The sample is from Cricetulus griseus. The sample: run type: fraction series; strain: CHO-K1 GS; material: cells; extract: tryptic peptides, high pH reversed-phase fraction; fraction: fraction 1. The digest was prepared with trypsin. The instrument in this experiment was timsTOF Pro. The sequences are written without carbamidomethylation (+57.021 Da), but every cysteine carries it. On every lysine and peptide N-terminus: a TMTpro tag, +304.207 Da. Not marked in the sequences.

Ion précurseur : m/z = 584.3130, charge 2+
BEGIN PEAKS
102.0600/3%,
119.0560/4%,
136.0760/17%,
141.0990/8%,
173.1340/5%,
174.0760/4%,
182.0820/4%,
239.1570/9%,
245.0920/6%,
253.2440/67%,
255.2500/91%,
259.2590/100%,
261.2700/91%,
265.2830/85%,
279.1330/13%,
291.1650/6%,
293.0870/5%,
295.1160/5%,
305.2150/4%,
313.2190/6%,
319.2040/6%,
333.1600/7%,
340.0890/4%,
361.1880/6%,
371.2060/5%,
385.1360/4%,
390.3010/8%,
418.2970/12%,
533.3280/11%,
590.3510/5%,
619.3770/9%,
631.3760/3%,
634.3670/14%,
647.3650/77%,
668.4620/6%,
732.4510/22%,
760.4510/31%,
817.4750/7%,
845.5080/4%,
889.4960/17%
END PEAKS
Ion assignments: imm. Y at 136.08; y1 at 182.08; y2 at 279.13; cleaved tag at 305.22; a1 at 390.30; b1 at 418.30; b2 at 533.33; b3 at 590.35; a4 at 619.38; b4 at 647.37; b5 at 760.45; b6 at 889.50
Call: LDGGIEPY [high]
Modifications: only the fixed ones
Formula: C47[13C]7H83N9[15N]2O17
Calculated monoisotopic mass: 1166.6144 Da
Error: -2.5 ppm
Explained intensity: 26%
Bond coverage: 7 of 7
Peptide ends: one end was not made by the enzyme
Residues the ladder does not order: none